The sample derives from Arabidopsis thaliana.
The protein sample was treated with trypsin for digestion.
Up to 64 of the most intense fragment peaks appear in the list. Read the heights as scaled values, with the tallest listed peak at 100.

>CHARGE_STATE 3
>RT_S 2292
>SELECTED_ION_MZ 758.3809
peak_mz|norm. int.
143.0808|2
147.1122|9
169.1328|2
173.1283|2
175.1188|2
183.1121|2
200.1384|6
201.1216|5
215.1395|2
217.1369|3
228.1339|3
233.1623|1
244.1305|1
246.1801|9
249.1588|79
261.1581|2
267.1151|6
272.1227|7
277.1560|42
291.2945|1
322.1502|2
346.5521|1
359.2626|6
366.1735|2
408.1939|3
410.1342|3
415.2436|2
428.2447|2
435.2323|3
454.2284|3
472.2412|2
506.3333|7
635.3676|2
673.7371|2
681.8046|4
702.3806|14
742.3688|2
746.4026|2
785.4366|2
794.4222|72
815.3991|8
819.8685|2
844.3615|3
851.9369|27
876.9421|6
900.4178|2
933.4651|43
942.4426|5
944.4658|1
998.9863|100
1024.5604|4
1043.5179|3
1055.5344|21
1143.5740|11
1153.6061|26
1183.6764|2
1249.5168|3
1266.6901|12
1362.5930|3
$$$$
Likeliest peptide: YLMYDPSHIEEFIEFLVK
Certainty: very strong, 99%
Molecular formula: C109H157N21O30S
Theoretical neutral mass: 2272.1126 Da
Error: +3.6 ppm
Explained intensity: 81%
Bond coverage: 14 of 17
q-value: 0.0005
Observed mass: 2272.121 Da
Peak labels: 147.11 -> y1 | 246.18 -> y2 | 359.26 -> y3 | 506.33 -> y4 | 635.37 -> y5 | 1024.56 -> y8 | 1153.61 -> y9 | 1266.69 -> y10 | 702.38 -> y11^2 | 794.42 -> y13^2 | 851.94 -> y14^2 | 933.47 -> y15^2 | 998.99 -> y16^2 | 1055.53 -> y17^2 | 277.16 -> b2 | 408.19 -> b3 | 819.87 -> b13^2 | 249.16 -> a2 | 233.16 -> FI-CO internal | 261.16 -> FI internal | 322.15 -> PSH internal | 410.13 -> MYD internal | 435.23 -> PSHI internal